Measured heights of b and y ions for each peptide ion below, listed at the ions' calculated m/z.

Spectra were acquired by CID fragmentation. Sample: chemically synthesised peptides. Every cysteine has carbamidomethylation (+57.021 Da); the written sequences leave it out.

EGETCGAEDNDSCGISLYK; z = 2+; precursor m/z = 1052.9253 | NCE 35
310.176 ... 9 y2
316.114 ... 1 b3
417.162 ... 2 b4
423.260 ... 10 y3
510.292 ... 100 y4
577.192 ... 7 b5
623.376 ... 10 y5
634.214 ... 4 b6
636.282 ... 1 y11^2
680.398 ... 35 y6
700.804 ... 1 y12^2
705.251 ... 12 b7
736.322 ... 1 y13^2
764.833 ... 1 y14^2
834.293 ... 15 b8
840.428 ... 29 y7
844.848 ... 45 y15^2
895.372 ... 61 y16^2
927.460 ... 55 y8
949.320 ... 19 b9
959.893 ... 7 y17^2
988.404 ... 2 y18^2
1042.487 ... 25 y9
1063.363 ... 2 b10
1156.530 ... 54 y10
1178.390 ... 20 b11
1265.422 ... 8 b12
1271.557 ... 88 y11
1400.600 ... 90 y12
1425.453 ... 6 b13
1471.637 ... 20 y13
1482.474 ... 4 b14
1528.658 ... 66 y14
1595.558 ... 34 b15
1682.590 ... 6 b16
1688.689 ... 18 y15
1789.737 ... 2 y16
1795.675 ... 9 b17
1918.779 ... 1 y17
1958.738 ... 6 b18

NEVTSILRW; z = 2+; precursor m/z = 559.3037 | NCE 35
205.097 ... 29 y1
244.093 ... 38 b2
294.187 ... 1 y4^2
337.703 ... 1 y5^2
343.161 ... 56 b3
361.198 ... 26 y2
388.227 ... 1 y6^2
437.761 ... 2 y7^2
444.209 ... 18 b4
457.259 ... 30 b8^2
474.282 ... 37 y3
502.282 ... 3 y8^2
531.241 ... 5 b5
587.366 ... 14 y4
644.325 ... 7 b6
674.398 ... 32 y5
757.409 ... 10 b7
775.446 ... 100 y6
874.515 ... 100 y7
913.510 ... 78 b8
1003.557 ... 2 y8

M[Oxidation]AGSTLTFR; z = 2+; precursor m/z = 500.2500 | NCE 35
175.119 ... 4 y1
219.080 ... 38 b2
276.101 ... 10 b3
319.187 ... 1 y5^2
322.187 ... 14 y2
363.133 ... 14 b4
391.214 ... 1 y7^2
423.235 ... 34 y3
426.732 ... 1 y8^2
464.181 ... 4 b5
536.319 ... 22 y4
577.265 ... 8 b6
637.367 ... 40 y5
678.313 ... 4 b7
724.399 ... 29 y6
781.420 ... 100 y7
825.381 ... 2 b8
852.457 ... 11 y8

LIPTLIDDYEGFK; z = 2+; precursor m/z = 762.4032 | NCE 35
227.175 ... 1 b2
294.181 ... 1 y2
324.228 ... 1 b3
351.203 ... 1 y3
379.671 ... 1 y6^2
425.276 ... 1 b4
480.245 ... 1 y4
493.727 ... 1 y8^2
538.360 ... 2 b5
550.269 ... 1 y9^2
600.793 ... 1 y10^2
643.309 ... 1 y5
649.319 ... 100 y11^2
651.444 ... 2 b6
705.861 ... 1 y12^2
766.471 ... 1 b7
873.362 ... 3 y7
881.498 ... 1 b8
986.447 ... 4 y8
1044.561 ... 1 b9
1099.531 ... 1 y9
1173.604 ... 1 b10
1200.578 ... 1 y10
1230.625 ... 1 b11
1297.631 ... 6 y11
1377.694 ... 1 b12
1410.715 ... 1 y12

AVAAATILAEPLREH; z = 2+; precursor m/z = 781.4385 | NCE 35
242.150 ... 1 b3
285.119 ... 4 y2
313.187 ... 3 b4
384.224 ... 3 b5
426.222 ... 2 y7^2
441.220 ... 6 y3
485.272 ... 5 b6
539.306 ... 1 y9^2
554.305 ... 2 y4
589.830 ... 3 y10^2
598.356 ... 7 b7
625.349 ... 8 y11^2
639.382 ... 1 b13^2
651.357 ... 100 y5
660.867 ... 6 y12^2
696.386 ... 16 y13^2
711.440 ... 9 b8
851.437 ... 68 y7
911.520 ... 10 b10
964.521 ... 70 y8
1008.572 ... 1 b11
1077.605 ... 18 y9
1121.656 ... 1 b12
1178.653 ... 17 y10
1249.690 ... 8 y11
1277.758 ... 8 b13
1320.727 ... 1 y12
1391.764 ... 1 y13
1406.800 ... 19 b14

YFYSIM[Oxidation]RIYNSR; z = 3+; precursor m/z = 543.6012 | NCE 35
175.119 ... 1 y1
262.151 ... 1 y2
270.132 ... 1 y4^2
311.139 ... 11 b2
376.194 ... 1 y3
404.725 ... 1 y6^2
474.202 ... 2 b3
478.243 ... 3 y7^2
534.785 ... 10 y8^2
539.257 ... 2 y4
561.234 ... 1 b4
578.301 ... 14 y9^2
652.341 ... 1 y5
659.832 ... 100 y10^2
674.318 ... 1 b5
684.326 ... 1 b10^2
733.366 ... 4 y11^2
808.442 ... 1 y6
821.354 ... 1 b6
955.478 ... 1 y7
977.455 ... 1 b7
1090.539 ... 1 b8

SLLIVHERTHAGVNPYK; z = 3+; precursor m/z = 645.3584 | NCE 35
201.123 ... 7 b2
204.118 ... 1 y3^2
261.140 ... 1 y4^2
310.176 ... 2 y2
314.207 ... 17 b3
332.213 ... 2 b6^2
339.184 ... 1 y6^2
407.229 ... 8 y3
427.292 ... 9 b4
443.233 ... 4 y8^2
474.785 ... 3 b8^2
493.756 ... 4 y9^2
521.272 ... 4 y4
525.309 ... 3 b9^2
526.360 ... 4 b5
571.807 ... 7 y10^2
593.838 ... 8 b10^2
620.340 ... 5 y5
629.357 ... 21 b11^2
636.328 ... 66 y11^2
663.419 ... 3 b6
677.362 ... 10 y6
704.858 ... 82 y12^2
707.402 ... 8 b13^2
748.399 ... 14 y7
754.392 ... 100 y13^2
764.423 ... 45 b14^2
792.461 ... 6 b7
810.934 ... 76 y14^2
812.950 ... 10 b15^2
867.476 ... 69 y15^2
885.458 ... 5 y8
894.481 ... 28 b16^2
924.018 ... 1 y16^2
948.562 ... 2 b8
986.505 ... 3 y9
1049.610 ... 1 b9
1142.607 ... 1 y10
1186.669 ... 1 b10
1257.706 ... 1 b11
1271.649 ... 1 y11
1413.796 ... 1 b13
1507.776 ... 1 y13
1527.839 ... 1 b14

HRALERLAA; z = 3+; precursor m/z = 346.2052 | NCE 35
147.587 ... 20 b2^2
161.092 ... 8 y2
183.106 ... 12 b3^2
239.648 ... 14 b4^2
274.176 ... 2 y3
280.164 ... 2 y5^2
294.167 ... 7 b2
304.169 ... 18 b5^2
336.706 ... 36 y6^2
365.204 ... 10 b3
372.224 ... 2 y7^2
382.220 ... 48 b6^2
430.277 ... 53 y4
438.762 ... 17 b7^2
450.275 ... 73 y8^2
474.280 ... 100 b8^2
478.288 ... 4 b4
559.320 ... 21 y5
607.331 ... 2 b5
672.404 ... 6 y6
743.441 ... 5 y7
763.432 ... 1 b6

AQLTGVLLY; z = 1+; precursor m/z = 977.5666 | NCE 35
295.165 ... 1 y2
313.187 ... 1 b3
408.249 ... 1 y3
414.235 ... 2 b4
471.256 ... 1 b5
507.318 ... 1 y4
564.339 ... 1 y5
570.325 ... 16 b6
665.387 ... 24 y6
683.409 ... 36 b7
778.471 ... 50 y7
796.493 ... 100 b8
906.529 ... 1 y8

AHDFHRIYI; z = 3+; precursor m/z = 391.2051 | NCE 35
132.102 ... 8 y1
209.103 ... 16 b2
236.103 ... 1 b4^2
282.679 ... 1 y4^2
295.165 ... 9 y2
304.632 ... 7 b5^2
324.130 ... 38 b3
351.208 ... 7 y5^2
382.683 ... 17 b6^2
408.249 ... 1 y3
424.742 ... 100 y6^2
439.225 ... 35 b7^2
471.199 ... 2 b4
482.256 ... 18 y7^2
520.757 ... 46 b8^2
550.785 ... 13 y8^2
564.350 ... 12 y4
608.258 ... 1 b5
701.409 ... 1 y5
764.359 ... 1 b6
848.478 ... 1 y6
877.443 ... 1 b7
963.505 ... 1 y7

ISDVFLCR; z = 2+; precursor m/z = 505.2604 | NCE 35
175.119 ... 2 y1
201.123 ... 16 b2
298.155 ... 6 y4^2
316.150 ... 17 b3
335.150 ... 17 y2
347.689 ... 1 y5^2
405.202 ... 2 y6^2
415.219 ... 33 b4
448.234 ... 37 y3
562.287 ... 18 b5
595.302 ... 100 y4
675.371 ... 8 b6
694.370 ... 20 y5
809.397 ... 62 y6
835.402 ... 3 b7
896.429 ... 24 y7